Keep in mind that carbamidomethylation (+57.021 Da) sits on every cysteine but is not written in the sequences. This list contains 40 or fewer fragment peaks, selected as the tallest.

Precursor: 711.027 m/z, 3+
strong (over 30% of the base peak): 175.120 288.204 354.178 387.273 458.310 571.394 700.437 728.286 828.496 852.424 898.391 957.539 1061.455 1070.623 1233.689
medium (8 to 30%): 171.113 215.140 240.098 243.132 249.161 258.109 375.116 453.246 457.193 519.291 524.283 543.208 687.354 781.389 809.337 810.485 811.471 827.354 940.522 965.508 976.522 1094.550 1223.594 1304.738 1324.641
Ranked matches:
1. GSDDPAGQVAYLEQEIAVLR (0.99)
Modified residues: none
Monoisotopic mass: 2130.0593 Da
Intensity explained: 82%
Bonds covered: 14 of 19
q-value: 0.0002
Organism: Streptomyces rimosus
Residues whose order the peaks leave open: G1-D4, P5-A6, G7-Q8
Peaks accounted for: 175.12 y1; 288.20 y2; 387.27 y3; 458.31 y4; 571.39 y5; 700.44 y6; 828.50 y7; 957.54 y8; 1070.62 y9; 1233.69 y10; 375.12 b4; 543.21 b6; 728.29 b8; 827.35 b9; 898.39 b10; 1061.46 b11; 810.49 y7-H2O; 811.47 y7-NH3; 809.34 b9-H2O; 171.11 VA internal; 215.14 LE-CO internal; 240.10 EQ-H2O internal; 243.13 LE internal; 258.11 EQ internal; 354.18 PAGQ internal; 453.25 PAGQV internal; 524.28 PAGQVA internal

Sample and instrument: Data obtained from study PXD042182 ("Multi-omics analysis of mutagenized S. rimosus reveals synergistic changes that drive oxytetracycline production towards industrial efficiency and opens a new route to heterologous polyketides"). Sample organism: Streptomyces rimosus subsp. rimosus. Sample details: material: cells. The protease used was trypsin. Acquisition instrument: Q Exactive HF. Processing: isotope clusters collapsed and converted to charge 1; other peaks left as measured.